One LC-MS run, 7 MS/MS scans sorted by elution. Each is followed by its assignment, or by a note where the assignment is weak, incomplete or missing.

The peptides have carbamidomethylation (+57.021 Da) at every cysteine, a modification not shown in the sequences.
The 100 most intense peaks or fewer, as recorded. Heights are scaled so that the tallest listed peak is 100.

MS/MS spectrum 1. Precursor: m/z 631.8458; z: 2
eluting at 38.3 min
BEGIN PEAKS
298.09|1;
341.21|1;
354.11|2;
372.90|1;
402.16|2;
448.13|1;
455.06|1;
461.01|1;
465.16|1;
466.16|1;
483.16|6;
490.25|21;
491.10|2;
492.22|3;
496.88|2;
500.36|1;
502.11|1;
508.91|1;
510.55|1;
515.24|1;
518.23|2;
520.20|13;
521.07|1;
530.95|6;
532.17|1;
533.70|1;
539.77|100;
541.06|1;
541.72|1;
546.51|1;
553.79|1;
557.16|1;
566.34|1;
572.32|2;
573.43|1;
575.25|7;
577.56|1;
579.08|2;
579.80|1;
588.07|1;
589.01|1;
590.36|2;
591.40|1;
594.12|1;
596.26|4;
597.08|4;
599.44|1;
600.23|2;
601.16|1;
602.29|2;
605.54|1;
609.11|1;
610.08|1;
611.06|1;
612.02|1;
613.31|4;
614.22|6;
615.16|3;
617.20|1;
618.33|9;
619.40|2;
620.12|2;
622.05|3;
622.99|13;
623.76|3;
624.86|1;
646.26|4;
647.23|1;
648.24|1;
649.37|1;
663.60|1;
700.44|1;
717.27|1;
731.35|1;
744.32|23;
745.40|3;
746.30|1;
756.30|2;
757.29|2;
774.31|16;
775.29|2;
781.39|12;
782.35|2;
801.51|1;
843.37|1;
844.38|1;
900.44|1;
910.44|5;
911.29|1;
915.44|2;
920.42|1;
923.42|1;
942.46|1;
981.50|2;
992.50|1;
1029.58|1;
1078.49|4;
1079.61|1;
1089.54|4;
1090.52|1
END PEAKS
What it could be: {"LAYNTQGIVQR": "high, 85%"}
Mass error: -0.7 ppm
Intensity explained: 34%
Backbone bonds with an ion: 2 of 10
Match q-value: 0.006
Residues whose order the peaks leave open: Y3-R11
What each peak is:
539.77 → y9++
575.25 → y10++
622.99 → p-H2O++
1078.49 → y9+
1079.61 → y9+ isotope

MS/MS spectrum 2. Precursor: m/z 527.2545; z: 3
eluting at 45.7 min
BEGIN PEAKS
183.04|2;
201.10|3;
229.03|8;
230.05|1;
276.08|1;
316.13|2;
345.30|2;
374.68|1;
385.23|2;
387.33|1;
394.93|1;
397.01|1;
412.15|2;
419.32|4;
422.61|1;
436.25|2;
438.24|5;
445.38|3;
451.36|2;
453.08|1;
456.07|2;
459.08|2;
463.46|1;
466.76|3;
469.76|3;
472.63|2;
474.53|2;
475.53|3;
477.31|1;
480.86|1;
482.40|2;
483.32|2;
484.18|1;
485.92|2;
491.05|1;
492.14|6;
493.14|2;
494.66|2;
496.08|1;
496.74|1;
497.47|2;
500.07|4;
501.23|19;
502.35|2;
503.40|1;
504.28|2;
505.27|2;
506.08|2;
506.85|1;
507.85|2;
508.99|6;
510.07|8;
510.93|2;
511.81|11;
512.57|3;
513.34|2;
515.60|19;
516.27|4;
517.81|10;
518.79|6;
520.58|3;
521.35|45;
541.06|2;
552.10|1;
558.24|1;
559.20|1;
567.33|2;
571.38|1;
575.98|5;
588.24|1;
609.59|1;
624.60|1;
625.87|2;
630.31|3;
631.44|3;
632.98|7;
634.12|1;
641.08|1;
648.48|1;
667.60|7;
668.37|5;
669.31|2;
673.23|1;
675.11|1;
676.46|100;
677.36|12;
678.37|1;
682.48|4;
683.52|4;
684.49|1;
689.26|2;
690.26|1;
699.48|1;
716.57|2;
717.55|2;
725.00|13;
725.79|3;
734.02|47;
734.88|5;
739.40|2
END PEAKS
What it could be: {"IDSNQFSVTEHFR": "very high, 99%"}
Mass error: -0.6 ppm
Intensity explained: 49%
Backbone bonds with an ion: 6 of 12
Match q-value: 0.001
Residues whose order the peaks leave open: F6-V8, T9-R13
What each peak is:
201.10 → a2+
229.03 → b2+
511.81 → y8++
521.35 → p-H2O+++
575.98 → y9++
632.98 → y10++
676.46 → y11++
689.26 → y5+
725.00 → y12-H2O++
734.02 → y12++

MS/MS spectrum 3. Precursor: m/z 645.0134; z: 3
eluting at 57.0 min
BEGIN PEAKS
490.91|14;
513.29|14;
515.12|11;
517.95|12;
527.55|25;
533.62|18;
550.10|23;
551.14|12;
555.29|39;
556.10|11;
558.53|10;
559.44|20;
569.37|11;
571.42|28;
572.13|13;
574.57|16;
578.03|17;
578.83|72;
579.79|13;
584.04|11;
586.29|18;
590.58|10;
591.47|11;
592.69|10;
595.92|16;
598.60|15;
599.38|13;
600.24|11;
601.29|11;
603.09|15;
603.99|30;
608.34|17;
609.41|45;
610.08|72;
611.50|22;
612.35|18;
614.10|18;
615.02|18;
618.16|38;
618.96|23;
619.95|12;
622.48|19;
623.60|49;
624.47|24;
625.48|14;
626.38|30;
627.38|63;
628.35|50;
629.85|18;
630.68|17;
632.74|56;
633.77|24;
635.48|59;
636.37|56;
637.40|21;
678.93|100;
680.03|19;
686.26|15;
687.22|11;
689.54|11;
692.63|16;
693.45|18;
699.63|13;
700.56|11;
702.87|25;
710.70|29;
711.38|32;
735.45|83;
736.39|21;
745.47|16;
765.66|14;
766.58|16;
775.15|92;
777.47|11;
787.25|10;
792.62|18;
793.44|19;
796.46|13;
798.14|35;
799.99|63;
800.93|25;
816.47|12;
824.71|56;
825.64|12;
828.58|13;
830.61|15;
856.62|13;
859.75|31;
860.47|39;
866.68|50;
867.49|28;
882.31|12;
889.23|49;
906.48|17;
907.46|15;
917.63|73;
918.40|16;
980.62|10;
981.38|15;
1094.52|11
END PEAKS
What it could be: {"VGEVQGSEIKPFVESLSK": "moderate, 75%"}
What each peak is:
513.29 → b5+
517.95 → y9++
574.57 → y10++
711.38 → y13++
775.15 → y14++
824.71 → y15++
889.23 → y16++
906.48 → y8+
917.63 → y17++

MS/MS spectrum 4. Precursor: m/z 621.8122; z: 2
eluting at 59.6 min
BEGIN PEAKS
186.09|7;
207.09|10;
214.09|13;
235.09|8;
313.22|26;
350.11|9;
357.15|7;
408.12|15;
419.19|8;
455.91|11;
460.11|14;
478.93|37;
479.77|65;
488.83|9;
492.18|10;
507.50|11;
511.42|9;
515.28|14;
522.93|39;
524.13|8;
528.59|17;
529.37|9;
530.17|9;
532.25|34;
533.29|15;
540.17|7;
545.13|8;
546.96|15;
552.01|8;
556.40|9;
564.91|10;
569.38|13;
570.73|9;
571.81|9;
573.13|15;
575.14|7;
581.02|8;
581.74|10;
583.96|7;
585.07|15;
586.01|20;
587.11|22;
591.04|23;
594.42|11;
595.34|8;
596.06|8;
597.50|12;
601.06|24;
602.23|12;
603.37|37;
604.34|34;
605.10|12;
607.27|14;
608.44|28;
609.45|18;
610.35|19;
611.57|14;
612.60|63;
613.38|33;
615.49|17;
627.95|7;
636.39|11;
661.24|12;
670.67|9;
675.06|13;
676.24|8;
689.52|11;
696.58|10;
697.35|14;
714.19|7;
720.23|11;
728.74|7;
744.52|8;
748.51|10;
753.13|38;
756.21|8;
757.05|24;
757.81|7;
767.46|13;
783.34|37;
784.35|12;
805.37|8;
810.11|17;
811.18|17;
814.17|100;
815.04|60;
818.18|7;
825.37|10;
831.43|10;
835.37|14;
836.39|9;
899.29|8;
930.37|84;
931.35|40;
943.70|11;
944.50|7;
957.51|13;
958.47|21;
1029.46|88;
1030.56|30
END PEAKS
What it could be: {"NVVFFDINM(+15.99)K": "moderate, 65%"}
What each peak is:
186.09 → a2+
214.09 → b2+
313.22 → b3+
408.12 → y3+
460.11 → b4+
564.91 → y9++
607.27 → b5+
612.60 → p-H2O++
636.39 → y5+
783.34 → y6+
784.35 → y6+ isotope
818.18 → b7-NH3+
835.37 → b7+
836.39 → b7+ isotope
930.37 → y7+
931.35 → y7+ isotope
1029.46 → y8+
1030.56 → y8+ isotope

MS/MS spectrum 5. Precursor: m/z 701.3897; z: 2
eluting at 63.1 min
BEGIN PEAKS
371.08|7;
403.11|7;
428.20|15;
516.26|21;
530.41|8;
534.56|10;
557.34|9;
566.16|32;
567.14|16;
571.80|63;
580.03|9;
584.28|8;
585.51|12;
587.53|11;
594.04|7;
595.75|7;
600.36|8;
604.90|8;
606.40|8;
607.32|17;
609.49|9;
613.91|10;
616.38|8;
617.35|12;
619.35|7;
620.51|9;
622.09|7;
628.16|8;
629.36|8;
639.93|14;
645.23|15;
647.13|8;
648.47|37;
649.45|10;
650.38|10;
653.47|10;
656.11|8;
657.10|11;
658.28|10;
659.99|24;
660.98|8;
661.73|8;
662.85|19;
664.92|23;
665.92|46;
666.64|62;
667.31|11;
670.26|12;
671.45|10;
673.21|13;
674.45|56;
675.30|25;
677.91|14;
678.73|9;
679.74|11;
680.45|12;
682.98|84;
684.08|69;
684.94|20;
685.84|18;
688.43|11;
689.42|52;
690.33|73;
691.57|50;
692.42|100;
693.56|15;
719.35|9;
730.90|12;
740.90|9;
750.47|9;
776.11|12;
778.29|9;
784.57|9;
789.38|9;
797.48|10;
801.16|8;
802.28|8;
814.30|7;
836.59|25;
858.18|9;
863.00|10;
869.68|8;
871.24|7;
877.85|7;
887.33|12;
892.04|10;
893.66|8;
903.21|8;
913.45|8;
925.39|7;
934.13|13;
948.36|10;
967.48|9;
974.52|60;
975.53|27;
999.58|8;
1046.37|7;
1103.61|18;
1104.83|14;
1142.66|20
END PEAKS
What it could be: {"LGQEPVLVYLDR": "very high, 98%"}
Mass error: -1.1 ppm
Intensity explained: 19%
Backbone bonds with an ion: 6 of 11
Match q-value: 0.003
Residues whose order the peaks leave open: L1-G2, P5-V6, L7-V8, L10-R12
What each peak is:
403.11 → y3+
428.20 → b4+
566.16 → y4+
606.40 → b6-H2O+
607.32 → b6-NH3+ or y10-H2O++
616.38 → y10++
692.42 → p-H2O++
719.35 → b7-H2O+
778.29 → y6+
836.59 → b8+
974.52 → y8+
975.53 → y8+ isotope
999.58 → b9+
1103.61 → y9+

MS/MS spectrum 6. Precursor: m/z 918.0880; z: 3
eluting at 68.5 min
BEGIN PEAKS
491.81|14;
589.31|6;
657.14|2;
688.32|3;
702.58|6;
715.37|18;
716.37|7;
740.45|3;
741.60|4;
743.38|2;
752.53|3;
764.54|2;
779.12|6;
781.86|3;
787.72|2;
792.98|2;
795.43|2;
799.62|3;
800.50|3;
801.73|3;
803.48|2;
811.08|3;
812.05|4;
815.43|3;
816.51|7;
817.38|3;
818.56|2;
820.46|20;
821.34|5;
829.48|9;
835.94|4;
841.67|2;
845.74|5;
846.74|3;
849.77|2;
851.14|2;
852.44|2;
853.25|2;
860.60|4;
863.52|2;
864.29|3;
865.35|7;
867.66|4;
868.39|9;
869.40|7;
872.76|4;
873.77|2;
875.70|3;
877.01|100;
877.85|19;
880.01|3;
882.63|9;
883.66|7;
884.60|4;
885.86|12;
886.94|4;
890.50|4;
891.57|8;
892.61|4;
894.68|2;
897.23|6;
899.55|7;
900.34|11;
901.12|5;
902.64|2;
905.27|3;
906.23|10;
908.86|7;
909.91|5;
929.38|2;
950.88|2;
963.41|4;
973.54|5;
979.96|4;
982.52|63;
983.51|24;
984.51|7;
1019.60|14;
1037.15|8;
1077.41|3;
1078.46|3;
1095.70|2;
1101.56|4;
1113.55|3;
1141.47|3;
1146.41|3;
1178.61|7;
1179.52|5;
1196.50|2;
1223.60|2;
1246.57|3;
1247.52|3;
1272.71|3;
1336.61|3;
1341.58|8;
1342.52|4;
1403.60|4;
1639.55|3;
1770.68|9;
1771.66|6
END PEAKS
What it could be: {"EGTYENTEGCTQWTIPAVPTVGDAR": "high, 90%"}
Mass error: -0.9 ppm
Intensity explained: 49%
Backbone bonds with an ion: 5 of 24
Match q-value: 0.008
Residues whose order the peaks leave open: E1-T7, E8-C10, T11-T14, P16-V18, P19-R25
What each peak is:
491.81 → y10++
715.37 → y7+
716.37 → y7+ isotope
795.43 → b7+
820.46 → b14-H2O++
829.48 → b14++
868.39 → y9-NH3+
877.01 → b15-H2O++
885.86 → b15++
906.23 → y17-H2O++ or b8-H2O+
963.41 → b9-H2O+
982.52 → y10+
983.51 → y10+ isotope
1019.60 → b18++
1095.70 → y11+
1141.47 → b10+
1770.68 → b15+
1771.66 → b15+ isotope

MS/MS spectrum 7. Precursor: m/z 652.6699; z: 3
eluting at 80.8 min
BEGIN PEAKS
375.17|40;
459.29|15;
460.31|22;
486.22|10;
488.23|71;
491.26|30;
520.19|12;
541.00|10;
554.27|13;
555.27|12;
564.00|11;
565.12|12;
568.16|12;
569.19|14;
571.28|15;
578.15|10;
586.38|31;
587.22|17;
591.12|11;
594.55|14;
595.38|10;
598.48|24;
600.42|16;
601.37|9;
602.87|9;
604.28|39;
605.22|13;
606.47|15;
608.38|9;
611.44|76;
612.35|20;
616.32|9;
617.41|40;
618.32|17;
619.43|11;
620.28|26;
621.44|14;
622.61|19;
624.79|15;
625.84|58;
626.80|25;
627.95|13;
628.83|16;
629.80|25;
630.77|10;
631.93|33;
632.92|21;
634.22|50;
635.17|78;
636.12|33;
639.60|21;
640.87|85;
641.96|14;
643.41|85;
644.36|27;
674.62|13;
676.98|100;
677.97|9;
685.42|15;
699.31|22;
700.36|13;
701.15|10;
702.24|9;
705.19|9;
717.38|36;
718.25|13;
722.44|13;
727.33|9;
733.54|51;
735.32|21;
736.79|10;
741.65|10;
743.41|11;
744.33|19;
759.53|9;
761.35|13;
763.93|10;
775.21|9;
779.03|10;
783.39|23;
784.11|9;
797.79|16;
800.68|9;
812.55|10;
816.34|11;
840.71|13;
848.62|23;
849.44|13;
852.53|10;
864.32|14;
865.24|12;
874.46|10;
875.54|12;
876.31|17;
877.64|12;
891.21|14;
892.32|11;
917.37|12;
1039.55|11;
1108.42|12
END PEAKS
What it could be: {"FSAAQEELYSLILETNK": "high, 90%"}
Mass error: -0.5 ppm
Intensity explained: 26%
Backbone bonds with an ion: 8 of 16
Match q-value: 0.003
Residues whose order the peaks leave open: F1-E6, E7-L8, E14-T15, N16-K17
What each peak is:
459.29 → y8++
491.26 → y4+
520.19 → b9++
541.00 → y9++
564.00 → b10++
604.28 → y5+
605.22 → y5+ isotope
611.44 → b11-H2O++
620.28 → b11++
634.22 → b6+
676.98 → b12++
717.38 → y6+
718.25 → y6+ isotope
733.54 → b13++
848.62 → b15++
876.31 → b8+
917.37 → y8+
1039.55 → b9+

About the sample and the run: The protease here was trypsin. The fragmentation method was CID. The fragment scans are low resolution (about ±0.5 m/z).